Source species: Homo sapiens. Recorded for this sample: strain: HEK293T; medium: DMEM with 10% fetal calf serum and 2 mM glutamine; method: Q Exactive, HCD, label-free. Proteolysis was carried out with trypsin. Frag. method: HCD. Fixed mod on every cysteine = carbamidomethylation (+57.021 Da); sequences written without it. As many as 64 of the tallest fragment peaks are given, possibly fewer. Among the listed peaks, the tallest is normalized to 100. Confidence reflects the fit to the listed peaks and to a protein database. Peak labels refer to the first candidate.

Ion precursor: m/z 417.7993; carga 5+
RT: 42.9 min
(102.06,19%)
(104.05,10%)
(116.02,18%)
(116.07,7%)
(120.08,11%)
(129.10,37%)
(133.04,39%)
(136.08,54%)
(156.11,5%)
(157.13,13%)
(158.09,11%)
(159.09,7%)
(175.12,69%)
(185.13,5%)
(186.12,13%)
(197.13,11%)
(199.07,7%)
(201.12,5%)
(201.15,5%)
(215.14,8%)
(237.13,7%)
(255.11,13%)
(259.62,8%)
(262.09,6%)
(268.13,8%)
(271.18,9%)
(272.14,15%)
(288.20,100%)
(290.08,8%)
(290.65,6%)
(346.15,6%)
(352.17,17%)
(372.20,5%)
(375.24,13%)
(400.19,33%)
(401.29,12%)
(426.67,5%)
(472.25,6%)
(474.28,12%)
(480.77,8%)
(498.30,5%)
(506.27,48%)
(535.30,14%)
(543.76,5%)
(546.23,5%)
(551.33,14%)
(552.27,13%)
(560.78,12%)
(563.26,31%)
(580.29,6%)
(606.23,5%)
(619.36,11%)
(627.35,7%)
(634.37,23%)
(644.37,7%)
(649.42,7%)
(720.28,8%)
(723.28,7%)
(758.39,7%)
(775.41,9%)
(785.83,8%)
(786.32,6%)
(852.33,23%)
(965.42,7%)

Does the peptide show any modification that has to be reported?
Negative.

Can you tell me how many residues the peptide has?
Peptide length = 16 residues.

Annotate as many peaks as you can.
175.12,y1 +R
288.20,y2 +L
401.29,y3 +L
201.15,y3(2+)
644.37,y5 +EN
775.41,y6 +M
480.77,y8(2+) +GK
560.78,y9(2+) +C
272.14,b2 +DR
400.19,b3 +Q
563.26,b4 +Y
723.28,b5 +C
852.33,b6 +E
426.67,b6(2+)
965.42,b7 +L
785.83,b12(2+)
158.09,y1-NH3
271.18,y2-NH3
498.30,y4-NH3
627.35,y5-NH3
758.39,y6-NH3
472.25,y8-NH3(2+)
552.27,y9-NH3(2+)
255.11,b2-NH3
546.23,b4-NH3
372.20,a3
186.12,internal GK
262.09,internal CE-CO
290.08,internal CE
346.15,internal CGK
102.06,Imm-E
104.05,Imm-M
133.04,Imm-C(cam)
136.08,Imm-Y

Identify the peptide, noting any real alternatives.
DRQYCELCGKMENLLR
Estimated probability: 99%
Next best: -

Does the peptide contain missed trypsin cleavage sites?
No cut occurred after R2 and K10, so the count is 2.

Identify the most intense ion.
m/z 288.20 represents y2, namely the last 2 residues (LR), charge 1+.

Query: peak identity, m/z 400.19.
mz=400.19; ion=b3; description=the first 3 residues (DRQ), charge 1+

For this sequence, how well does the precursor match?
We calculate m/z 417.7993, so the error is 0.0 ppm.